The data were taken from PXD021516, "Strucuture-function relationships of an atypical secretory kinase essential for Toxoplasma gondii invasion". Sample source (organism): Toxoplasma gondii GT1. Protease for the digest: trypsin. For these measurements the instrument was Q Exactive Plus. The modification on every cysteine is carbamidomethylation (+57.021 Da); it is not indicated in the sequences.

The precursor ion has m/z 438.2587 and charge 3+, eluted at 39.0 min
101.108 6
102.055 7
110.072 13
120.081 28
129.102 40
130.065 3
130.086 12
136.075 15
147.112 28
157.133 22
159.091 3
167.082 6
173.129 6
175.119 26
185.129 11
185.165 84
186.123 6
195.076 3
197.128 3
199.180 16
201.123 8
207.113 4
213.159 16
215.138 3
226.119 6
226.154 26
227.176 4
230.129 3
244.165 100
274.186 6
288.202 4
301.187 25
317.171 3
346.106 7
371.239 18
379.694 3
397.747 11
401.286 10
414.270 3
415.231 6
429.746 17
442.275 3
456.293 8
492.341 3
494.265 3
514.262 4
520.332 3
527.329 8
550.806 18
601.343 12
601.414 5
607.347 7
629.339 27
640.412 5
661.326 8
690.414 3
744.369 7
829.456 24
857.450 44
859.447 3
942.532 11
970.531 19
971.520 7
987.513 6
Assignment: VILDERFPVPK (near certain, 99%)
Theoretical neutral mass: 1311.7551 Da
Precursor error: -0.6 ppm
Intensity explained: 48%
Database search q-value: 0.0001
Source protein: Protein transport protein SEC23 (TGGT1_291680, S7VXH0)
Precursor neutral mass: 1311.754 Da
Order not shown by the fragments: D4-P8
Fragment annotation:
101.108 6 imm(K)
102.055 7 imm(E)
110.072 13 ?
120.081 28 imm(F)
129.102 40 y1-H2O
130.065 3 ?
130.086 12 y1-NH3
136.075 15 ?
147.112 28 y1
157.133 22 ?
159.091 3 ?
167.082 6 ?
173.129 6 ?
175.119 26 ?
185.129 11 ?
185.165 84 a2
186.123 6 ?
195.076 3 ?
197.128 3 ?
199.180 16 ?
201.123 8 ?
207.113 4 ?
213.159 16 b2
215.138 3 ?
226.119 6 ?
226.154 26 y2-H2O
227.176 4 ?
230.129 3 ?
244.165 100 y2
274.186 6 ?
288.202 4 ?
301.187 25 ?
317.171 3 ?
346.106 7 ?
371.239 18 ?
379.694 3 ?
397.747 11 ?
401.286 10 ?
414.270 3 ?
415.231 6 ?
429.746 17 ?
442.275 3 ?
456.293 8 ?
492.341 3 ?
494.265 3 y8++
514.262 4 internal LDER
520.332 3 ?
527.329 8 ?
550.806 18 y9++
601.343 12 ?
601.414 5 ?
607.347 7 y10++
629.339 27 ?
640.412 5 ?
661.326 8 ?
690.414 3 ?
744.369 7 ?
829.456 24 ?
857.450 44 ?
859.447 3 ?
942.532 11 a8
970.531 19 b8
971.520 7 ?
987.513 6 y8